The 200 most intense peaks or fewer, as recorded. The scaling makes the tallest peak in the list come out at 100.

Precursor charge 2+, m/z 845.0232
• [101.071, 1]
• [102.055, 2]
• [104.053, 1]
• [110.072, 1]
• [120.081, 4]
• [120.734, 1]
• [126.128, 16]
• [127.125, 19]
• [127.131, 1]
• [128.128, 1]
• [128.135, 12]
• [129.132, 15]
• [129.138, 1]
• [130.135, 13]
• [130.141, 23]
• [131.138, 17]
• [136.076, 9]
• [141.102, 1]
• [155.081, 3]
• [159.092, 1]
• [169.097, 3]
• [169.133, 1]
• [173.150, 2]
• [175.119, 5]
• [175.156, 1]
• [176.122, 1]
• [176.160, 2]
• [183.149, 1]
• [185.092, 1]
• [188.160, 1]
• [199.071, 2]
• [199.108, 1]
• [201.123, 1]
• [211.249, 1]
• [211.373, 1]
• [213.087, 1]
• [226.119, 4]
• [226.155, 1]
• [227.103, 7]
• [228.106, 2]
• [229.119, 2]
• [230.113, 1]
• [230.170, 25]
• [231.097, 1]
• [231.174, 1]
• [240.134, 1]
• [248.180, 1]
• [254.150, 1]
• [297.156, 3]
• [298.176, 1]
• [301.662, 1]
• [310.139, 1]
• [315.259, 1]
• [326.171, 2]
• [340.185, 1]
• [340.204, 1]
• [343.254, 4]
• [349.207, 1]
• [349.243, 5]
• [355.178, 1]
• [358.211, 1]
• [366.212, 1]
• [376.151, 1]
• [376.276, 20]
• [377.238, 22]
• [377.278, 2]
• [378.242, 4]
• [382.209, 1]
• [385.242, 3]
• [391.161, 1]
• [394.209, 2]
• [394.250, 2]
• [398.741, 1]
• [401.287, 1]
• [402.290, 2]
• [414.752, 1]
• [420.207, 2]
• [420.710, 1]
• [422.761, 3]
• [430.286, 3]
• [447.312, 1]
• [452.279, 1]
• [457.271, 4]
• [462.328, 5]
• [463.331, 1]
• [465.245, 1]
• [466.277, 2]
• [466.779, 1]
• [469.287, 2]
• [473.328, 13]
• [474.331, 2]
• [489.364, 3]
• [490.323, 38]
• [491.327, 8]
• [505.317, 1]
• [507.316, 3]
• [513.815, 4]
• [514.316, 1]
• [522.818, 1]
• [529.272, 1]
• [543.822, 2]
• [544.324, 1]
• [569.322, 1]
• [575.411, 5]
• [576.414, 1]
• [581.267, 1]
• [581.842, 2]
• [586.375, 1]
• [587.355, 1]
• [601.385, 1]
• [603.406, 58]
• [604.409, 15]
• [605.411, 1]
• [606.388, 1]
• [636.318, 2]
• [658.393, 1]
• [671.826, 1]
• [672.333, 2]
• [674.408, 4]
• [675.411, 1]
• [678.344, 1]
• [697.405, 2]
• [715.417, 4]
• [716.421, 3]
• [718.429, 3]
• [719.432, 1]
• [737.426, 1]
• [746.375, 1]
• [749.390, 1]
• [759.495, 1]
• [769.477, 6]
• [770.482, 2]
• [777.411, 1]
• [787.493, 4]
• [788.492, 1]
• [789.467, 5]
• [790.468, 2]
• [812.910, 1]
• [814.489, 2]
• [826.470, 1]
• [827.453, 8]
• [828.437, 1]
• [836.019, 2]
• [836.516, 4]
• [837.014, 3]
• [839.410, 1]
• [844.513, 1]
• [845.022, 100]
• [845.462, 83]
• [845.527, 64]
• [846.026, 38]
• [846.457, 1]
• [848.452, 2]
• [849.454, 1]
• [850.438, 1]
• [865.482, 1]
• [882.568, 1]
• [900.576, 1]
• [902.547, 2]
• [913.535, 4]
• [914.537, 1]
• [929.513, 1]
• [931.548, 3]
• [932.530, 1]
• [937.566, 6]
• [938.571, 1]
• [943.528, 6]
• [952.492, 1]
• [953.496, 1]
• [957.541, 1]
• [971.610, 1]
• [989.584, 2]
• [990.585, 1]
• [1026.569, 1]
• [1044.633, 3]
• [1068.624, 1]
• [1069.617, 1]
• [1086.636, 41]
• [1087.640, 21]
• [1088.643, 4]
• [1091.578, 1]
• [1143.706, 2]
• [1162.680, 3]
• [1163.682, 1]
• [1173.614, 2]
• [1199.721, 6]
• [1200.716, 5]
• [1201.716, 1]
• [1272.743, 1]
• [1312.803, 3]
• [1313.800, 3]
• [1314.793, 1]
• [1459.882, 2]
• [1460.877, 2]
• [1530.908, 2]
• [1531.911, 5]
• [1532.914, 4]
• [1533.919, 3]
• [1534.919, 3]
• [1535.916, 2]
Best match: [TMT6plex]-FIIPSIADNLK[TMT6plex] (high, 99%)
Mods: a TMT 6/10/11-plex tag on the N-terminus and a TMT 6/10/11-plex tag on K11 | Precursor error: +2.4 ppm | Matched intensity: 65% | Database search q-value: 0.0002 | Neutral mass: 1688.032 Da | Order taken from the database: none
Assignments: 376.28 = y1 | 489.36 = y2 | 718.43 = y4 | 789.47 = y5 | 902.55 = y6 | 989.58 = y7 | 543.82 = y8++ | 1199.72 = y9 | 1312.80 = y10 | 377.24 = b1 | 490.32 = b2 | 603.41 = b3 | 787.49 = b5 | 900.58 = b6 | 971.61 = b7 | 1086.64 = b8 | 586.38 = y3-NH3 | 769.48 = b5-H2O | 882.57 = b6-H2O | 1068.62 = b8-H2O | 349.24 = a1 | 462.33 = a2 | 575.41 = a3 | 759.50 = a5 | 836.02 = precursor-H2O++ | 845.02 = precursor++ | 185.09 = int. PS | 201.12 = int. SI | 298.18 = int. IPS | 120.08 = Imm-F | 230.17 = whole tag | 126.13 = tag reporter | 127.13 = tag reporter | 127.13 = tag reporter | 128.13 = tag reporter | 128.14 = tag reporter | 129.13 = tag reporter | 129.14 = tag reporter | 130.14 = tag reporter | 130.14 = tag reporter | 131.14 = tag reporter | 231.17 = whole tag isotope | 377.28 = y1 isotope | 378.24 = b1 isotope | 463.33 = a2 isotope | 491.33 = b2 isotope | 544.32 = y8++ isotope | 576.41 = a3 isotope | 604.41 = b3 isotope | 605.41 = b3 2nd isotope | 719.43 = y4 isotope | 770.48 = b5-H2O isotope | 788.49 = b5 isotope | 790.47 = y5 isotope | 845.53 = precursor++ isotope | 846.03 = precursor++ 2nd isotope | 990.59 = y7 isotope | 1087.64 = b8 isotope | 1088.64 = b8 2nd isotope | 1200.72 = y9 isotope | 1201.72 = y9 2nd isotope | 1313.80 = y10 isotope | 1314.79 = y10 2nd isotope
Another precursor seems to contribute: [TMT6plex]-HDIEDLFQDVLQTEEK[TMT6plex]D, 3+, precursor 844.77. Ions: 749.39 = y4 | 839.41 = b5 | 850.44 = y5 | 952.49 = b6 | 1091.58 = y7

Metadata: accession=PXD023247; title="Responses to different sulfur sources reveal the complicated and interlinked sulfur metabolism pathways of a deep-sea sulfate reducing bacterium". Sample source (organism): Oceanidesulfovibrio marinus. Protease: trypsin. Acquisition details: instrument Q Exactive Plus, fragmentation HCD.